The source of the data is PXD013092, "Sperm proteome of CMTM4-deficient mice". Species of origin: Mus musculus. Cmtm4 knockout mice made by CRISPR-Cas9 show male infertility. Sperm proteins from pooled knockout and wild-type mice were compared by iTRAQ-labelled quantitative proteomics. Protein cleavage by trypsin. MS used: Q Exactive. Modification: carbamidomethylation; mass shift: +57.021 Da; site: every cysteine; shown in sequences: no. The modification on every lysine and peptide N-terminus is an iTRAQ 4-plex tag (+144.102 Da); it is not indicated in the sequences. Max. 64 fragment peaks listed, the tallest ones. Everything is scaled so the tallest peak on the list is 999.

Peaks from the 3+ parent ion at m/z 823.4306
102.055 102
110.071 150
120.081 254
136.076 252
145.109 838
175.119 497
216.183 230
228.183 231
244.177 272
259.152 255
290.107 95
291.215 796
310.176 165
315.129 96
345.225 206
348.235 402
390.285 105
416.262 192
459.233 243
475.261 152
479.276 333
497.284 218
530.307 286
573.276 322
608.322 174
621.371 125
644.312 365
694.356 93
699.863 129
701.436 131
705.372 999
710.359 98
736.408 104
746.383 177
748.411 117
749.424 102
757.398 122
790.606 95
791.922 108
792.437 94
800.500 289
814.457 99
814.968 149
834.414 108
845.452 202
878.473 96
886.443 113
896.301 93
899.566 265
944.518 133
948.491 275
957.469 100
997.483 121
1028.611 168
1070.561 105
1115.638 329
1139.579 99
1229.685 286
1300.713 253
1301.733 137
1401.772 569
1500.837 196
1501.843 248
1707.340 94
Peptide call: NAENAIEALKEYEPEMGK, 99%
Formula: C99[13C]9H174N25[15N]3O35S | Theoretical neutral mass: 2467.2630 Da | Cleavages seen: 15 of 17 | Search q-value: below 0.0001 | Measured neutral mass: 2467.270 Da | Residues whose order the peaks leave open: A2-E3, K10-E11
What each peak is: 291.215 [y1+] | 348.235 [y2+] | 479.276 [y3+] | 608.322 [y4+] | 705.372 [y5+] | 834.414 [y6+] | 997.483 [y7+] | 699.863 [y9++] | 791.922 [y11++] | 259.152 [b1+] | 459.233 [b3+] | 573.276 [b4+] | 644.312 [b5+] | 757.398 [b6+] | 886.443 [b7+] | 957.469 [b8+] | 1070.561 [b9+] | 736.408 [b11++] | 315.129 [int. AEN] | 694.356 [int. KEYE] | 102.055 [E immonium] | 136.076 [Y immonium] | 145.109 [intact tag]